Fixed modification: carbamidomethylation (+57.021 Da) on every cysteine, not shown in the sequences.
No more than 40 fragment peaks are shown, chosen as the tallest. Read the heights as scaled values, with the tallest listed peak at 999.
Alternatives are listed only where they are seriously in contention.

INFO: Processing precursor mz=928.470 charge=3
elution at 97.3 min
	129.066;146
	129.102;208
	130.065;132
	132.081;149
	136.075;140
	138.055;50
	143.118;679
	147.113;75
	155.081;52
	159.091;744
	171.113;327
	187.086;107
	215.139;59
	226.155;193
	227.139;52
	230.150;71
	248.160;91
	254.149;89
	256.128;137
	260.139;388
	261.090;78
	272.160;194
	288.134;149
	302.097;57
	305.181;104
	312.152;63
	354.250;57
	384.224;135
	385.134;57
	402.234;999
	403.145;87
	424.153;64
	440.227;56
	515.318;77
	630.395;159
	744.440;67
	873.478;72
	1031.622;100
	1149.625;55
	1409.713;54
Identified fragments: [(129.10, "y1-H2O"), (136.08, "imm. Y"), (143.12, "a2"), (147.11, "y1"), (155.08, "internal-PG"), (159.09, "imm. W"), (171.11, "b2"), (215.14, "internal-IT"), (226.16, "internal-PK"), (230.15, "y2-H2O"), (248.16, "y2"), (254.15, "b3-H2O"), (256.13, "internal-PGT"), (260.14, "internal-TW-CO"), (261.09, "internal-ME"), (272.16, "b3"), (288.13, "internal-TW"), (302.10, "internal-GED"), (305.18, "y3"), (354.25, "internal-PKK"), (384.22, "y4-H2O"), (402.23, "y4"), (403.15, "internal-GEDT"), (424.15, "internal-MEY"), (440.23, "b4-H2O"), (515.32, "y5"), (630.40, "internal-PKKYI"), (1031.62, "y9")]
Leading candidate: GITWGEDTLMEYLENPKKYIPGTK [0.90]
Calculated monoisotopic mass: 2782.3888 Da | Explained intensity: 85% | Bonds covered: 8 of 23 | Species: Mus musculus

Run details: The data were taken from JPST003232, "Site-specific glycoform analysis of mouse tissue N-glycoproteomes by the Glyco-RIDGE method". Material from Mus musculus was analysed. Sample details: material: kidney. Enzyme: trypsin. Spectra were acquired on LTQ Orbitrap Velos.